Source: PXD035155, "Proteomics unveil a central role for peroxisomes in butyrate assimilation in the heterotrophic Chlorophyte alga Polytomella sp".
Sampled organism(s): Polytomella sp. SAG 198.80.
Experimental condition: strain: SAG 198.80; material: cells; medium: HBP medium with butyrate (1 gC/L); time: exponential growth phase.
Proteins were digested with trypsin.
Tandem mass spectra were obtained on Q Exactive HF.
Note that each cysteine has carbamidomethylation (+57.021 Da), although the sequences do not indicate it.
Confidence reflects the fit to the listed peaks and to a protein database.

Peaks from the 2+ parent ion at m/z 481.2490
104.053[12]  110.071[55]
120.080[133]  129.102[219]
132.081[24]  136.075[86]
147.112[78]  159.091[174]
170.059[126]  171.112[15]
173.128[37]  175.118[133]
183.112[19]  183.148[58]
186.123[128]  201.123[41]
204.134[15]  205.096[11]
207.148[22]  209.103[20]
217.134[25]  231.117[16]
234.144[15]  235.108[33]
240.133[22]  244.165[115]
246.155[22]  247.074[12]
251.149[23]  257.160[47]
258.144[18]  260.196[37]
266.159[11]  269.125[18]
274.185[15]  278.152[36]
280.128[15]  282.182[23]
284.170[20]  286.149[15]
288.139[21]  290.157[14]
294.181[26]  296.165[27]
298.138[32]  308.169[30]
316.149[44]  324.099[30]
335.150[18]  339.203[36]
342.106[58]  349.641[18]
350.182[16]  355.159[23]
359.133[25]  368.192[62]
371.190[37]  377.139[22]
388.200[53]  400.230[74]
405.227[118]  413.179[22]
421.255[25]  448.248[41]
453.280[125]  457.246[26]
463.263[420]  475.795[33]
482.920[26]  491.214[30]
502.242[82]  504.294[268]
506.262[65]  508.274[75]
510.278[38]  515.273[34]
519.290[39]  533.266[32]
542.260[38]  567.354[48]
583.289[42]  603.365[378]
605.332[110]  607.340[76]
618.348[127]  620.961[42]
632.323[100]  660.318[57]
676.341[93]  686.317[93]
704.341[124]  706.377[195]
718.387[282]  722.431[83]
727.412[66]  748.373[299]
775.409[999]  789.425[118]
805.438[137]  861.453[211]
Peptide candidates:
1. WGDVVMVR, 0.99
Molecular formula: C43H68N12O11S; Error: -1.7 ppm; Share of listed intensity explained: 32%; Bond coverage: 7 of 7; Precursor neutral mass: 960.483 Da; Order not fixed by the main ion series: none
Fragment ions: y(1) at 175.118, y(2) at 274.185, y(3) at 405.227, y(4) at 504.294, y(5) at 603.365, y(6) at 718.387, y(7) at 775.409, b(3) at 359.133, y(2)-NH3 at 257.160, y(3)-NH3 at 388.200, int(GDVV) at 371.190, imm. M at 104.053, imm. W at 159.091